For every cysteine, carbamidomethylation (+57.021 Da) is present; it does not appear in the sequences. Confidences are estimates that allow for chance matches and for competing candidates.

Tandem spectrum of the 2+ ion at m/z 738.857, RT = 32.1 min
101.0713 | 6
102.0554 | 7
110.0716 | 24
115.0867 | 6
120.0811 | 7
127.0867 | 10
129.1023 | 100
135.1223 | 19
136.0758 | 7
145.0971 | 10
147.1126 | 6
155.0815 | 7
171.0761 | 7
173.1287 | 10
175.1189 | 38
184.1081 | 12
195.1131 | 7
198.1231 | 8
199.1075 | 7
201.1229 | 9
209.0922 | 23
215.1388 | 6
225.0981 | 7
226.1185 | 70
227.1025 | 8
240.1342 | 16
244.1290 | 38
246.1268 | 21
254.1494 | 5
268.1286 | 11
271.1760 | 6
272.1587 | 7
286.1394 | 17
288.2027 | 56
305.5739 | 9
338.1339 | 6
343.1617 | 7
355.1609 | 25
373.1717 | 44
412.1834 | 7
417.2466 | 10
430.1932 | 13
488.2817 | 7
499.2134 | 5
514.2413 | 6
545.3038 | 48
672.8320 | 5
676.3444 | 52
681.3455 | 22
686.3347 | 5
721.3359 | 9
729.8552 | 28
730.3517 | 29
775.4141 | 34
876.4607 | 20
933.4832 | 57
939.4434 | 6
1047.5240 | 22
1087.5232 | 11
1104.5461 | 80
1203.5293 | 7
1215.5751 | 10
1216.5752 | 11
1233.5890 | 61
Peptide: DKEGNGTVMGAELR
Match confidence: weak
Other contenders: DKEGNGTVMGAEIR, weak
Peak assignments (best match): 1104.5461: y_11 | 226.1185: b_2-H2O | 1233.5890: y_12 | 933.4832: y_9 | 288.2027: y_2 | 676.3444: y_6 | 545.3038: y_5 | 373.1717: b_3 | 244.1290: b_2 | 175.1189: y_1 | 775.4141: y_7 | 730.3517: prec-NH3++ | 729.8552: prec-H2O++ | 355.1609: b_3-H2O | 1047.5240: y_10 | 681.3455: y_13++ | 876.4607: y_8 | 430.1932: b_4 | 1216.5752: y_12-H2O iso1 | 1087.5232: y_11-NH3 | 1215.5751: y_12-H2O | 417.2466: y_3 | 173.1287: TV-CO internal | 201.1229: TV internal | 227.1025: b_2-NH3 | 412.1834: b_4-H2O | 488.2817: y_4 | 102.0554: E immonium | 271.1760: y_2-NH3 | 672.8320: y_13-NH3++

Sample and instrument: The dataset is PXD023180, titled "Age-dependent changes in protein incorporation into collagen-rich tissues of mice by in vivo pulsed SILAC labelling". Source organism: Mus musculus. Sample details: treatment: pulsed SILAC heavy lysine diet. For digestion, trypsin was used. The technique used to fragment the peptides was HCD.